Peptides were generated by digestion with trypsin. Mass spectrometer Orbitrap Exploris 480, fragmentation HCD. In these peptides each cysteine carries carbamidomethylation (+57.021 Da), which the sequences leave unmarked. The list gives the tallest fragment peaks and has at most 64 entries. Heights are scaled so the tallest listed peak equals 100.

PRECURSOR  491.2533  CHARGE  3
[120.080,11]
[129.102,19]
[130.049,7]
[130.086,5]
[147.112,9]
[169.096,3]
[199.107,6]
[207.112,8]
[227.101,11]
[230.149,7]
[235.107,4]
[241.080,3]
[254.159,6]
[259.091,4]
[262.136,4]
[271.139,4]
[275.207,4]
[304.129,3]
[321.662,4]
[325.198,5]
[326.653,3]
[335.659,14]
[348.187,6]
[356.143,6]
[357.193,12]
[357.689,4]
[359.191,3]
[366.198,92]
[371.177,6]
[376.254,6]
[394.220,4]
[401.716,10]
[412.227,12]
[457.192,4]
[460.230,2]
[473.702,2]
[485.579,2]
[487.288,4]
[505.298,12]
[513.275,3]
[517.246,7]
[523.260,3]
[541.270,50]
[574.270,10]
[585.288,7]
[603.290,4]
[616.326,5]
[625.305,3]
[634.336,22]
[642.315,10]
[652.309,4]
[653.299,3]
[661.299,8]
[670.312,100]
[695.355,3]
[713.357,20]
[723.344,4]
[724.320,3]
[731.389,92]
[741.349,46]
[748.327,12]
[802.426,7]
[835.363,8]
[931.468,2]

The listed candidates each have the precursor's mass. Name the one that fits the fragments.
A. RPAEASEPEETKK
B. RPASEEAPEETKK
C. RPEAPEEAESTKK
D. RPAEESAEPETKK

B. The b and y ions that match come to 12 for A, 20 for B, 4 for C and 15 for D.

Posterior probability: 99%
Ions assigned: b6+ at 670.312, y6++ at 366.198, y6+ at 731.389, b5+ at 541.270, b7+ at 741.349, y5+ at 634.336, a7+ at 713.357, y1-H2O+ at 129.102, b6++ at 335.659, y4+ at 505.298, b4+ at 412.227, y6-H2O++ at 357.193, internal PE at 227.101, y7++ at 401.716, a6+ at 642.315, y10++ at 574.270, y1+ at 147.112, y7+ at 802.426, internal PEETK at 585.288, internal TK at 230.149, b7++ at 371.177, y3+ at 376.254, internal PEE at 356.143, internal PE-CO at 199.107, b2+ at 254.159, b3+ at 325.198, y5-H2O+ at 616.326, y1-NH3+ at 130.086, b7-H2O+ at 723.344, b4-H2O+ at 394.220, y4-H2O+ at 487.288, internal PEET at 457.192, internal EE at 259.091, y6-NH3++ at 357.689, y2+ at 275.207, b5++ at 271.139, b5-H2O++ at 262.136, b6-H2O++ at 326.653, internal EE-H2O at 241.080, a5+ at 513.275, internal ETK at 359.191, internal PA at 169.096, b7-NH3+ at 724.320, b5-H2O+ at 523.260, y8+ at 931.468